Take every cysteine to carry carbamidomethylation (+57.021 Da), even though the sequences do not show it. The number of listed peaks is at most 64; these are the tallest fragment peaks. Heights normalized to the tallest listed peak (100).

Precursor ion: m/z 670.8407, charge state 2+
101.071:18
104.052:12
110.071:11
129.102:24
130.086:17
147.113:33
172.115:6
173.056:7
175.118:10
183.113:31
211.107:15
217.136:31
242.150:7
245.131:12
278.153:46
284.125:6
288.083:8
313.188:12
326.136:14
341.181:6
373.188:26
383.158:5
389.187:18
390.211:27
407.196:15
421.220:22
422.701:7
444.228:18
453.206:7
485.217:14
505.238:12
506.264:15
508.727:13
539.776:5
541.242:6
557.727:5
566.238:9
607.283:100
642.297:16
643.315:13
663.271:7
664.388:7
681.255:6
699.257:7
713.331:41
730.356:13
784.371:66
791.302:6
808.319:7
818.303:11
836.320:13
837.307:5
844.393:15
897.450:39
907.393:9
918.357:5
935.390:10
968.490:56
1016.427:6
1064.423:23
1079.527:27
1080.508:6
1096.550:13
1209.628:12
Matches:
1. MLQALAAHDAGSR (0.99)
Theoretical neutral mass: 1339.6667 Da | Error: +0.1 ppm | Bonds covered: 11 of 12 | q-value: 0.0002 | Measured neutral mass: 1339.667 Da | Order not fixed by the main ion series: A10-G11
Identified fragments:
101.071:18 = immonium Q
104.052:12 = immonium M
110.071:11 = immonium H
129.102:24 = ?
130.086:17 = ?
147.113:33 = ?
172.115:6 = ?
173.056:7 = ?
175.118:10 = y1
183.113:31 = ?
211.107:15 = ?
217.136:31 = a2
242.150:7 = ?
245.131:12 = b2
278.153:46 = ?
284.125:6 = ?
288.083:8 = ?
313.188:12 = LQA internal
326.136:14 = ?
341.181:6 = ?
373.188:26 = b3
383.158:5 = ?
389.187:18 = ?
390.211:27 = y4
407.196:15 = ?
421.220:22 = ?
422.701:7 = ?
444.228:18 = b4
453.206:7 = ?
485.217:14 = ?
505.238:12 = y5
506.264:15 = ?
508.727:13 = ?
539.776:5 = y11-H2O²⁺
541.242:6 = ?
557.727:5 = ?
566.238:9 = ?
607.283:100 = ?
642.297:16 = y6
643.315:13 = ?
663.271:7 = ?
664.388:7 = ?
681.255:6 = ?
699.257:7 = ?
713.331:41 = y7
730.356:13 = ?
784.371:66 = y8
791.302:6 = ?
808.319:7 = ?
818.303:11 = ?
836.320:13 = ?
837.307:5 = ?
844.393:15 = ?
897.450:39 = y9
907.393:9 = ?
918.357:5 = ?
935.390:10 = ?
968.490:56 = y10
1016.427:6 = ?
1064.423:23 = ?
1079.527:27 = b11
1080.508:6 = ?
1096.550:13 = y11
1209.628:12 = y12

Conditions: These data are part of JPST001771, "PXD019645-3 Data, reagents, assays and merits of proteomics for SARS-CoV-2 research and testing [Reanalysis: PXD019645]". Experimental condition: material: cells. Protease for the digest: trypsin. Analysis was carried out on Orbitrap Fusion Lumos.